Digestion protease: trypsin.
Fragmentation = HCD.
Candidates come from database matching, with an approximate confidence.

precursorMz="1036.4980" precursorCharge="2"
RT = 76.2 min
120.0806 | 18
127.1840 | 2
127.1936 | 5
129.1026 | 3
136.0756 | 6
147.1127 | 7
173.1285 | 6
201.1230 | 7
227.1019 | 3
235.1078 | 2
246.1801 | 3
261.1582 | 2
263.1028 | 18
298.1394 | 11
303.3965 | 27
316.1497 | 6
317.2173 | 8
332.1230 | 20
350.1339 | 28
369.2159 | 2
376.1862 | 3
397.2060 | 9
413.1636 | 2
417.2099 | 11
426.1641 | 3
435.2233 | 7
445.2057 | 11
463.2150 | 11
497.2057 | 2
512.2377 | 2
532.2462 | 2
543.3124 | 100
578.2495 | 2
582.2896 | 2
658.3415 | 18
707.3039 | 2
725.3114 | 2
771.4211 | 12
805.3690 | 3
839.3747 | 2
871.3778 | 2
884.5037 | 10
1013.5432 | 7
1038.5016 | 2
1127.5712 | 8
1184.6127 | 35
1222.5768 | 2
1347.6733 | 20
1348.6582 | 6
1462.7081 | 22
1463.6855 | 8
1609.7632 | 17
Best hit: FDSLFDYGNELLDPEAVK, 99%
Modified residues: none; Intensity explained: 83%; Cleavages seen: 14 of 17; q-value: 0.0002; Precursor neutral mass: 2070.981 Da; Residues the ladder does not order: F1-D2, G8-N9, P14-E15
Fragment assignments: 147.1127 = y1, 246.1801 = y2, 317.2173 = y3, 543.3124 = y5, 658.3415 = y6, 771.4211 = y7, 884.5037 = y8, 1013.5432 = y9, 1184.6127 = y11, 1347.6733 = y12, 1462.7081 = y13, 1609.7632 = y14, 263.1028 = b2, 350.1339 = b3, 463.2150 = b4, 725.3114 = b6, 129.1026 = y1-H2O, 332.1230 = b3-H2O, 445.2057 = b4-H2O, 707.3039 = b6-H2O, 235.1078 = a2, 435.2233 = a4, 173.1285 = int. SL-CO, 201.1230 = int. SL, 227.1019 = int. PE, 261.1582 = int. LF, 298.1394 = int. PEA, 316.1497 = int. DSL, 376.1862 = int. LFD, 397.2060 = int. PEAV, 413.1636 = int. DPEA, 426.1641 = int. FDY, 120.0806 = imm F, 136.0756 = imm Y